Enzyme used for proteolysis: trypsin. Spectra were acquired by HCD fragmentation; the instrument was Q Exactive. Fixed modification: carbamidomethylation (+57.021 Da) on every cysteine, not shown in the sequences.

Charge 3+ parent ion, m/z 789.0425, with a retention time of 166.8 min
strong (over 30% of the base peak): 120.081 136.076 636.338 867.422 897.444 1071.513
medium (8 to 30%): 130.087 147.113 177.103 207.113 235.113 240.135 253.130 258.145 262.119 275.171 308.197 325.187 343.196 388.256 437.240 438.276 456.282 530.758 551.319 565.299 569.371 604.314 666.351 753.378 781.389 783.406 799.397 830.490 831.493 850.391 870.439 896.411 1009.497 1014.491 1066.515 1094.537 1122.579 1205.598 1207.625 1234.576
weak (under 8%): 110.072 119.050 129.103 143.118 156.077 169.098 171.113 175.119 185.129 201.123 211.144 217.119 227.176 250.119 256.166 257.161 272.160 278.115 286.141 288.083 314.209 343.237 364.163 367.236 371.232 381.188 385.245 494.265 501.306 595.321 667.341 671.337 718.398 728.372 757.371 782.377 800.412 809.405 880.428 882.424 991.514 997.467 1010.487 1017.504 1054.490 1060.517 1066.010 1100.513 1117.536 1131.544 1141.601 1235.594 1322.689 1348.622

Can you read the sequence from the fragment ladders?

With m/z 789.0425 and charge 3+, the precursor has a neutral mass of 2364.106 Da.

y series, read from the C-terminus, beginning at water plus a proton (19.018):
y1 147.113: +128.095 = K
y2 275.171: +128.058 = Q
y3 388.256: +113.085 = L/I
y4 551.319: +163.063 = Y
y5 666.351: +115.032 = D
y6 753.378: +87.027 = S
y7 867.422: +114.044 = N
y8 1014.491: +147.069 = F
y9 1071.513: +57.022 = G
y10 1234.576: +163.063 = Y
y11 1348.622: +114.046 = N
Difference between MH+ and the last y ion: 1016.49 = a gap (residues unknown)

Here is the b series, read from the N-terminus and starting from a proton (1.007):
b(n) 671.337: +670.330 = a gap (residues unknown)
b(n) 799.397: +128.060 = a gap (could be Q, or A + G, in either order)
b(n) 870.439: +71.042 = A
b(n) 1017.504: +147.065 = F
b(n) 1131.544: +114.040 = N

From these steps alone: (670.330 Da)(128.060 Da)AFNYGFNSDYLQK. L stands for leucine or isoleucine, which have the same mass.

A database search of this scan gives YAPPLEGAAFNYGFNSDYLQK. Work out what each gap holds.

YAPPLE weighs 670.333, for the gap of 670.330.
GA weighs 128.059, for the gap of 128.060.
Its calculated mass is 2364.106 Da, and the precursor gives 2364.106.

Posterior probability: 0.99
Explained peaks: imm(F) (120.081); y1-H2O (129.103); y1-NH3 (130.087); imm(Y) (136.076); y1 (147.113); int(AP) (169.098); a2 (207.113); int(PL) (211.144); int(NY-CO) (250.119); y2-H2O (257.161); y2-NH3 (258.145); int(FN) (262.119); y2 (275.171); int(NY) (278.115); int(PPL) (308.197); y3-NH3 (371.232); y3 (388.256); int(PPLE) (437.240); int(PPLEG) (494.265); y4 (551.319); int(PPLEGA) (565.299); y5 (666.351); b6 (671.337); y6 (753.378); b8-H2O (781.389); b8 (799.397); y7-NH3 (850.391); y7 (867.422); b9 (870.439); y8-NH3 (997.467); y8 (1014.491); b10 (1017.504); y9-NH3 (1054.490); y19^2+ (1066.010); y19^2+ M+1 (1066.515); y9 (1071.513); b11 (1131.544); y10 (1234.576); y11 (1348.622)